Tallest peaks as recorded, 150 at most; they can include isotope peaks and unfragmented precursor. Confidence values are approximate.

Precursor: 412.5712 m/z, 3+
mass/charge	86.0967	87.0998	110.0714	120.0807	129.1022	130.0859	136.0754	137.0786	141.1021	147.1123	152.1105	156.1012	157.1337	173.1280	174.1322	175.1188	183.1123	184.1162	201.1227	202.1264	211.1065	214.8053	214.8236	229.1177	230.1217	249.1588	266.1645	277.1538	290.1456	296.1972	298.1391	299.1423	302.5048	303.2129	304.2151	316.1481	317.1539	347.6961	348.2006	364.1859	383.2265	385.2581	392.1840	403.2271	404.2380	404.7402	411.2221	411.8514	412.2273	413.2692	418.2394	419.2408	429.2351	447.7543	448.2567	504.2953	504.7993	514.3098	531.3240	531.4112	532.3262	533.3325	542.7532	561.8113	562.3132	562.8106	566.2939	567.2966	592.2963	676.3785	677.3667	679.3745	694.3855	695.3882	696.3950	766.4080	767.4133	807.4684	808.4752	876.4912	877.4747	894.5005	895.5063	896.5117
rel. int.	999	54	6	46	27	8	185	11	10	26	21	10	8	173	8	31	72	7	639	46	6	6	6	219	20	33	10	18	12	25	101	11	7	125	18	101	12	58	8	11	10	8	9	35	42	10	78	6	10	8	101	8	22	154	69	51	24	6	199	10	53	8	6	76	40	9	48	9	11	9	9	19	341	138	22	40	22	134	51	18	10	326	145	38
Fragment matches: 86.0967 = Imm-L/I, 87.0998 = Imm-L/I 13C, 129.1022 = y1-H2O, 130.0859 = y1-NH3, 136.0754 = Imm-Y, 137.0786 = Imm-Y 13C, 147.1123 = y1, 152.1105 = y2²⁺, 201.1227 = a2, 202.1264 = a2 13C, 211.1065 = b2-H2O, 229.1177 = b2, 230.1217 = b2 13C, 249.1588 = int(LY-CO), 266.1645 = y4²⁺, 277.1538 = int(LY), 298.1391 = int(DIS-H2O), 299.1423 = int(DIS-H2O) 13C, 303.2129 = y2, 304.2151 = y2 13C, 316.1481 = int(DIS), 317.1539 = int(DIS) 13C, 347.6961 = y5²⁺, 348.2006 = y5²⁺ 13C, 364.1859 = int(SLY), 404.2380 = y6²⁺, 404.7402 = y6²⁺ 13C, 418.2394 = y3, 419.2408 = y3 13C, 429.2351 = b4, 447.7543 = y7²⁺, 448.2567 = y7²⁺ 13C, 504.2953 = y8²⁺, 504.7993 = y8²⁺ 13C, 531.3240 = y4, 532.3262 = y4 13C, 533.3325 = y4 13C2, 561.8113 = y9²⁺, 562.3132 = y9²⁺ 13C, 562.8106 = y9²⁺ 13C2, 676.3785 = y5-H2O, 694.3855 = y5, 695.3882 = y5 13C, 696.3950 = y5 13C2, 807.4684 = y6, 808.4752 = y6 13C, 876.4912 = y7-H2O, 877.4747 = y7-NH3, 894.5005 = y7, 895.5063 = y7 13C, 896.5117 = y7 13C2
Candidate sequences: {"IDISLYLDRK": "99%"}
Mods: none
Elemental formula: C56H94N14O17
Calculated monoisotopic mass: 1234.6921 Da
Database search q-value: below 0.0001
Protein match: Apolipophorins (100120378, A0A7M7G5E8)
Taxon: Nasonia vitripennis
Precursor neutral mass: 1234.692 Da
Order not shown by the fragments: none

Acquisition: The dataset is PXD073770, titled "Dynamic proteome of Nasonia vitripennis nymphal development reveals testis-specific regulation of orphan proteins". Sample source (organism): Nasonia vitripennis. The peptides come from proteins digested with trypsin. Which instrument? Q Exactive HF.